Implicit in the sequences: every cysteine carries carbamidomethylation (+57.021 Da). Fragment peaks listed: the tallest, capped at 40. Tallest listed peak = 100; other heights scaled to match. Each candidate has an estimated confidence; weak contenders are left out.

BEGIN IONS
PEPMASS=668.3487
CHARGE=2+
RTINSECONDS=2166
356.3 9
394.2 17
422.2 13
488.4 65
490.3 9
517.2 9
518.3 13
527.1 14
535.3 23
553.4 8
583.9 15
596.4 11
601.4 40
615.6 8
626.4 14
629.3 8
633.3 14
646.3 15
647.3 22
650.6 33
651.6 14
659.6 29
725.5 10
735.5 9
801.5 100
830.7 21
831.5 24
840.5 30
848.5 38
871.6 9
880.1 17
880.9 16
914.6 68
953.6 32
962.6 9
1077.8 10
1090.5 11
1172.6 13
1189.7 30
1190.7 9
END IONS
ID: GSNYLEALNQVK [99%]
Modified residues: none | Elemental formula: C58H94N16O20 | Calculated mass: 1334.6830 Da | Precursor error: -0.1 ppm | Bond coverage: 9 of 11 | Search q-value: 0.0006 | From protein: Cadmium, zinc and cobalt-transporting ATPase (cadA, O32219) | Protein's organism: Bacillus subtilis | Stretches of unproven order: G1-S2, E6-A7
Peak annotations:
* 356.3 = y(3)-H2O
* 394.2 = a(4)
* 422.2 = b(4)
* 488.4 = y(4)
* 517.2 = b(5)-H2O
* 518.3 = b(5)-NH3
* 535.3 = b(5)
* 596.4 = y(10)^2
* 601.4 = y(5)
* 647.3 = b(6)-NH3
* 659.6 = parent-H2O^2
* 735.5 = b(7)
* 801.5 = y(7)
* 831.5 = b(8)-NH3
* 848.5 = b(8)
* 914.6 = y(8)
* 962.6 = b(9)
* 1077.8 = y(9)
* 1090.5 = b(10)
* 1172.6 = b(11)-NH3
* 1189.7 = b(11)
* 1190.7 = b(11) iso1

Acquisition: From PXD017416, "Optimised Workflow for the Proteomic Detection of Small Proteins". Sample origin: Bacillus subtilis subsp. subtilis str. 168. Sample conditions: strain: 168 trp+; material: cells (intracellular proteins); extract: Lys-C digest; method: LTQ Orbitrap Elite, CID. The peptide ions were fragmented by CID. Fragment tolerance: 0.5 m/z.